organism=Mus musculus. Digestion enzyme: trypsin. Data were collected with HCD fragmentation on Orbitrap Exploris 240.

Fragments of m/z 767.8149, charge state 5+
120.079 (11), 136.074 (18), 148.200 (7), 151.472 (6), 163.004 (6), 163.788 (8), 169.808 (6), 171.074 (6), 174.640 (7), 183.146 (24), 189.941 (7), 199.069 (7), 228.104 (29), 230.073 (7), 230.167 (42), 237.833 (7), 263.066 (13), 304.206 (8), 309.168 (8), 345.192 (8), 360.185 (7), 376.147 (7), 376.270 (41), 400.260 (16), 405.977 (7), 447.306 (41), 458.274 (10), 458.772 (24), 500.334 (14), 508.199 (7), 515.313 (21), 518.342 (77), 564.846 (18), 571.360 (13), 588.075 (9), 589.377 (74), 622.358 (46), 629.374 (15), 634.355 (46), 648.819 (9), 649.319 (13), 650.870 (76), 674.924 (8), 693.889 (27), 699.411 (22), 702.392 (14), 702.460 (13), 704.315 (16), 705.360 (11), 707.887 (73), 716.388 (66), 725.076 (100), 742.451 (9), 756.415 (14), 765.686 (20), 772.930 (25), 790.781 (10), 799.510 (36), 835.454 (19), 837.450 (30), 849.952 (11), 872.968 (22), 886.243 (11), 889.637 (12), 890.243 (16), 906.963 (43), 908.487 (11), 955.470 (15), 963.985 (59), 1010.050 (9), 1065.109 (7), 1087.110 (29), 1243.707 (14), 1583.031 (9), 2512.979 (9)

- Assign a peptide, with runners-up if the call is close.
  [+229.1629]-K[+229.1629]AEEIVN[+0.9840]GMIEAAK[+229.1629]PVYTQDC[+57.0215]PLAAAK[+229.1629] [99%]

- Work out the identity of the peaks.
  136.074: immonium Y
230.167: tag ion
360.185: internal PVY
376.270: y1
400.260: y6^2
447.306: y2
458.772: b4^2
500.334: y3-H2O
508.199: internal YTQD
515.313: b5^2
518.342: y3
564.846: b6^2
589.377: y4
622.358: b7^2
629.374: internal EAAK[+229.1629]
650.870: b8^2
702.460: y5
704.315: internal PVYTQD
716.388: b9^2
725.076: b14^3
772.930: b10^2
799.510: y6
837.450: b11^2
872.968: b12^2
908.487: b13^2
1087.110: b14^2
1243.707: b7

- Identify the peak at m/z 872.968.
  Assignment for m/z 872.968: b12^2, i.e. the first 12 residues (KAEEIVNGMIEA), charge 2+.

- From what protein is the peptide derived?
  Alanine--tRNA ligase, cytoplasmic (Aars1, Q8BGQ7), residues 651 to 677.